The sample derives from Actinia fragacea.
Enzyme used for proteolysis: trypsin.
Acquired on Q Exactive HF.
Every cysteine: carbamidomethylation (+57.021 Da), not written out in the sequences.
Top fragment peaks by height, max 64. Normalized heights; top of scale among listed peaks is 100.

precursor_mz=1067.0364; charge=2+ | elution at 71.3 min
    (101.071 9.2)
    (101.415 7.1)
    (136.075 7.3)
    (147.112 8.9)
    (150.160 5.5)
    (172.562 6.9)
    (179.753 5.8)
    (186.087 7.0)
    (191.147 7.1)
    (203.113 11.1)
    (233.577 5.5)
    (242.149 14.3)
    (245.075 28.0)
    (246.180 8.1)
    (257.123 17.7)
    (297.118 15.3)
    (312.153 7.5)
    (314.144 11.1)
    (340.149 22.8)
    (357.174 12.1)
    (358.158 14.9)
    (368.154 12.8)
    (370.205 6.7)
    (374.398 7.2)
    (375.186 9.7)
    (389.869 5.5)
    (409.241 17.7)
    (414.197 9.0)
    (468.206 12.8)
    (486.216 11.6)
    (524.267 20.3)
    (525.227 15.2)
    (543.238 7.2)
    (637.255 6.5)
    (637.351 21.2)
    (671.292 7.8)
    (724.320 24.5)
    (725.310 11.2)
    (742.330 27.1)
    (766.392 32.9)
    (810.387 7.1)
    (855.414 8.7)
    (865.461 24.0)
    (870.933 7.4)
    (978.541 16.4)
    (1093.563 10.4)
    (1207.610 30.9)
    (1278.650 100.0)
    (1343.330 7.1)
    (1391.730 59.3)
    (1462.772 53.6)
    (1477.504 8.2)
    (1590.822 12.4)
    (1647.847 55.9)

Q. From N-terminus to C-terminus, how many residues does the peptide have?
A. 19 residues.

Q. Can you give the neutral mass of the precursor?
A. 2132.058 Da, the result of (m/z minus 1.00728) times 2.

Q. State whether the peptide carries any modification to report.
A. No, none.

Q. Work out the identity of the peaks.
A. 147.112 y1 +K; 246.180 y2 +V; 409.241 y3 +Y; 524.267 y4 +D; 637.351 y5 +L; 766.392 y6 +E; 865.461 y7 +V; 978.541 y8 +I; 1093.563 y9 +D; 1207.610 y10 +N; 1278.650 y11 +A; 1391.730 y12 +I; 1462.772 y13 +A; 1590.822 y14 +Q; 1647.847 y15 +G; 245.075 b2 +ED; 358.158 b3 +L; 486.216 b4 +Q; 543.238 b5 +G; 671.292 b6 +Q; 742.330 b7 +A; 855.414 b8 +I; 340.149 b3-H2O; 468.206 b4-H2O; 525.227 b5-H2O; 724.320 b7-H2O; 725.310 b7-NH3; 186.087 int QG; 242.149 int LQ; 257.123 int GQA; 314.144 int QGQ; 357.174 int DLQ; 370.205 int GQAI; 414.197 int DLQG; 101.071 imm(Q); 136.075 imm(Y)

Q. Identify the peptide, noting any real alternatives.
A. EDLQGQAIANDIVELDYVK
Confidence: firm, 99%
Could also be: none

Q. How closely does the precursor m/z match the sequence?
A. Since the calculated m/z is 1067.0391, the error works out to -2.6 ppm.

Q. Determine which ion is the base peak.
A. The identity of the m/z 1278.650 peak is y11: the last 11 residues (ANDIVELDYVK), charge 1+.

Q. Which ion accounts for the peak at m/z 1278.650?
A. The signal at m/z 1278.650 corresponds to y11, namely the last 11 residues (ANDIVELDYVK), charge 1+.

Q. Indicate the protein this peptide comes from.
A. Uncharacterized protein LOC116290932 (LOC116290932, A0A6P8HBW4, Actinia tenebrosa), residues 222 to 240.